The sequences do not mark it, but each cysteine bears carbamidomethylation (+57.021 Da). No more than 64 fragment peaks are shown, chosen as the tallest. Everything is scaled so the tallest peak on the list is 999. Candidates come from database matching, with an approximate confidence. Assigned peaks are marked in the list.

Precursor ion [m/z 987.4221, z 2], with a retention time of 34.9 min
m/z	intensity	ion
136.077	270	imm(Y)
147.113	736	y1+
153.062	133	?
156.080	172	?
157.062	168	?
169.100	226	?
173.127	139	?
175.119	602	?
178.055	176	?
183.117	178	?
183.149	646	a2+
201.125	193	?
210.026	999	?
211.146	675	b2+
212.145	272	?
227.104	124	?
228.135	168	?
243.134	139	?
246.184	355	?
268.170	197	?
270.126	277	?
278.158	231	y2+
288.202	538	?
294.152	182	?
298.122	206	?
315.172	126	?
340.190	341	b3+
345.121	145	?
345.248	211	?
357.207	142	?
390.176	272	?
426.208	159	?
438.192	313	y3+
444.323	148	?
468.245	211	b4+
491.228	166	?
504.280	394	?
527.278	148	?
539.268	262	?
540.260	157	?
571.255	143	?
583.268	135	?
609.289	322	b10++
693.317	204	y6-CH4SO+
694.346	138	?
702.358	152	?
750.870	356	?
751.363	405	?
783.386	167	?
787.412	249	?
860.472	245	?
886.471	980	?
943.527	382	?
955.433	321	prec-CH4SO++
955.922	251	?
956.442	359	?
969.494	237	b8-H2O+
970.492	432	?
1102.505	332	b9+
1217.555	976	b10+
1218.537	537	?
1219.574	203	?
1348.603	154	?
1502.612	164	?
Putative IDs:
1. [+26.0157]-LAEQAERYDDM[+15.9949]ATCMK, likely, 70%
2. [+26.0157]-LAEQAERYDDMATCM[+15.9949]K, long shot, 20%
Too few site-determining ions to place the modification firmly.
From protein: 14-3-3 protein theta (Ywhaq, P68254)

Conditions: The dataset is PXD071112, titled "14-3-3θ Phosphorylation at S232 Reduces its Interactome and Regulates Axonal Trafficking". Sampled organism(s): Mus musculus. Conditions of this sample: material: cerebral cortex; genotype: Cre control; sex: female; time: 3 months of age; extract: anti-14-3-3θ immunoprecipitation. Protease used: trypsin. Fragmentation by HCD; spectra measured on LTQ Orbitrap Velos.